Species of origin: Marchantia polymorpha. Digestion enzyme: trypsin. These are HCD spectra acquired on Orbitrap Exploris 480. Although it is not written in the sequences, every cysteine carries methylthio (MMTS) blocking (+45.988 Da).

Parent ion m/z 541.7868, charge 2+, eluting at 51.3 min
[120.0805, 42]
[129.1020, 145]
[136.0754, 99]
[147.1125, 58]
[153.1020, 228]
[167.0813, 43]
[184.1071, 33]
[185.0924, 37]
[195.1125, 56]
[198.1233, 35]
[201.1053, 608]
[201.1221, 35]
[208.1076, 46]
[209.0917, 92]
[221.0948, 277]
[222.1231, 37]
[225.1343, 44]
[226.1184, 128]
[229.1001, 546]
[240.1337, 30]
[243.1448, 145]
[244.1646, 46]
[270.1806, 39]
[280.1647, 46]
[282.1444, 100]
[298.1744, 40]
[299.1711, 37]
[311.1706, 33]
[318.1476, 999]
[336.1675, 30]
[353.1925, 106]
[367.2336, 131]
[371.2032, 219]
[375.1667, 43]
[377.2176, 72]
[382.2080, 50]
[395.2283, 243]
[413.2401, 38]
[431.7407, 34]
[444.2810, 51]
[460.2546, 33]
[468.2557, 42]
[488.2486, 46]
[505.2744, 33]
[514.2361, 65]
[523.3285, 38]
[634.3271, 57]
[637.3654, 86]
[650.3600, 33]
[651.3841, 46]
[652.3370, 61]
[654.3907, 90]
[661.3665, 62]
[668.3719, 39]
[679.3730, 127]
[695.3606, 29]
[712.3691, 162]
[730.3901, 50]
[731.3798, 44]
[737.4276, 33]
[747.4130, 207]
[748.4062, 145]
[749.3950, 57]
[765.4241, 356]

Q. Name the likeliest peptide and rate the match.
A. {"NKQPPSIPMA": "secure, 99%"}

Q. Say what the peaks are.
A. 318.1476 -> y3; 201.1053 -> internal PM-CO; 229.1001 -> internal PM; 765.4241 -> b7; 221.0948 -> y2; 395.2283 -> internal PPSI; 371.2032 -> b3; 747.4130 -> b7-H2O; 712.3691 -> y7; 243.1448 -> b2; 226.1184 -> b2-NH3; 353.1925 -> b3-H2O; 282.1444 -> internal PPS; 652.3370 -> b6; 634.3271 -> b6-H2O; 195.1125 -> internal PP; 280.1647 -> internal PSI-H2O; 225.1343 -> b2-H2O; 167.0813 -> internal PS-H2O; 468.2557 -> b4; 298.1744 -> internal PSI; 185.0924 -> internal PS; 201.1221 -> internal SI; 431.7407 -> b8++; 737.4276 -> a7

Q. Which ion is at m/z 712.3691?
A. At m/z 712.3691 the ion is y7, which denotes the last 7 residues (PPSIPMA), charge 1+.

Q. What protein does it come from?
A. Ammonium transporter (AXG93_857s1490, A0A176WD44), residues 527 to 536; the same sequence is also encoded elsewhere (other genes: 1).

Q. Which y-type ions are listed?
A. y2, y3 and y7.